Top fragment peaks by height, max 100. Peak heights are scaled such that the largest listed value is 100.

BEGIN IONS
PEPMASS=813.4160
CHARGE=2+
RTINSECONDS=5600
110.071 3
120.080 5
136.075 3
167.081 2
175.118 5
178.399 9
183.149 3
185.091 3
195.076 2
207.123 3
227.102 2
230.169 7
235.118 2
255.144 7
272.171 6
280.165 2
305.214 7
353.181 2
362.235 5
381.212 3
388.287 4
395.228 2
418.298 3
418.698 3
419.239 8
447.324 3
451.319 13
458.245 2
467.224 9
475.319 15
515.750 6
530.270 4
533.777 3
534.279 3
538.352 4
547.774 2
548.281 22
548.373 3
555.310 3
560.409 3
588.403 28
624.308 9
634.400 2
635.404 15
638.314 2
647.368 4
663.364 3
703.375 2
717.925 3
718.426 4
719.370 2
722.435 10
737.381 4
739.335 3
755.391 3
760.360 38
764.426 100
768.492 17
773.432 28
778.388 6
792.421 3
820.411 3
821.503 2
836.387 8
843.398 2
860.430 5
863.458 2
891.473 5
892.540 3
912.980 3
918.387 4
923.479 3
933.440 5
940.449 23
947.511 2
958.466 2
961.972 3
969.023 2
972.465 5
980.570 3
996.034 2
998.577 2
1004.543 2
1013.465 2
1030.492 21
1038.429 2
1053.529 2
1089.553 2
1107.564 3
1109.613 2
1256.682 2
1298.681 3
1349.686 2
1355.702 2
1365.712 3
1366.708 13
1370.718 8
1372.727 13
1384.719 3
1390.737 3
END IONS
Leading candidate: [TMTpro]-GLLPT[Phospho]PDEFPR
Assignment confidence: 99%
Other candidates: none close
Modifications: a TMTpro tag on the N-terminus and phosphorylation on T5 | Calculated mass: 1624.8187 Da | Precursor mass error: -0.7 ppm | Matched intensity: 47% | Backbone bonds with an ion: 8 of 10 | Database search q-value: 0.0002 | Protein: pre-mRNA 3' end processing protein WDR33 (WDR33, Q9C0J8)
Peak identities: 120.080: imm. F, 175.118: y1, 255.144: y2-NH3, 272.171: y2, 305.214: cleaved tag, 362.235: b1, 419.239: y3, 447.324: a2, 475.319: b2, 530.270: y4-H2O, 548.281: y4, 560.409: a3, 588.403: b3, 760.360: y6, 764.426: parent-H3PO4(2+), 768.492: b5-H3PO4, 843.398: y7-H3PO4, 940.449: y8-H3PO4, 980.570: b7-H3PO4, 1038.429: y8, 1053.529: y9-H3PO4, 1109.613: b8-H3PO4, 1256.682: b9-H3PO4

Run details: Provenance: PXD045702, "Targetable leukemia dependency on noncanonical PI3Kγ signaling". The sample is from Homo sapiens. Urea lysis, reduction/alkylation, LysC/trypsin digestion, TMTpro-18plex labelling, Fe-NTA phosphopeptide enrichment (mini-phos), StageTip desalting; nanoLC on Accucore C18 column, Orbitrap Fusion Lumos with FAIMSpro, high-resolution MS2. Sample conditions: extract: phosphopeptide enrichment (Fe-NTA). The proteins had been digested by trypsin. Run on Orbitrap Fusion Lumos, fragmented with HCD.